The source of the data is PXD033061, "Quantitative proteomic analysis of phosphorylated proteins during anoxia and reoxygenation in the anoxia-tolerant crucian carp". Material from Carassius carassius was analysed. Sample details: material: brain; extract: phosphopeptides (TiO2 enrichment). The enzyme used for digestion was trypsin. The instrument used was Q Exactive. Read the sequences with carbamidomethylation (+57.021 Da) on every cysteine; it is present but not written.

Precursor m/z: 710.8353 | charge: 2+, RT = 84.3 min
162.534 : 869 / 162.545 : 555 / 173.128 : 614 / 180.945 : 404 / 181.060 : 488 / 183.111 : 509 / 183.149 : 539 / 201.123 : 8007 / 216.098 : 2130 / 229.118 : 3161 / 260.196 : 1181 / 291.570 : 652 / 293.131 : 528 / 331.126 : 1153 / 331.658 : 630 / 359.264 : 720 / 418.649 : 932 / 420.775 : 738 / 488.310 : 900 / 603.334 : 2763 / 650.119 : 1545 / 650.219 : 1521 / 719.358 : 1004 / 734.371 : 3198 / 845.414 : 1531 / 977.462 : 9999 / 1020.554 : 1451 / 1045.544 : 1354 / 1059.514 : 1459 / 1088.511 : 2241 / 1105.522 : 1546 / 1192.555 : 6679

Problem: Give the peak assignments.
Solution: 260.196 = y_2+ +LK, 359.264 = y_3+ +V, 488.310 = y_4+ +E, 603.334 = y_5+ +D, 734.371 = y_6+ +M, 977.462 = y_8+ +DQ, 1105.522 = y_9+ +Q, 1192.555 = y_10+ +S, 229.118 = b_2+ +DL, 845.414 = y_7-NH3+, 1088.511 = y_9-NH3+, 201.123 = a_2+, 216.098 = SQ internal, 331.126 = SQD internal

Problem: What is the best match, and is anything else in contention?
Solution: DLSQDQMDEVLK
Confidence: 99%

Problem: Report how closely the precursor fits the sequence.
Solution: The calculated m/z equals 710.8349; accordingly, the error equals +0.6 ppm.

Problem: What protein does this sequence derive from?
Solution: Sodium/potassium-transporting ATPase subunit alpha (LOC113062584, A0A6P6LXV0, Carassius auratus), residues 672 to 683; number of other genes with the same peptide: 2.

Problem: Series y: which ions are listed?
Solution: y2, y3, y4, y5, y6, y8, y9 and y10.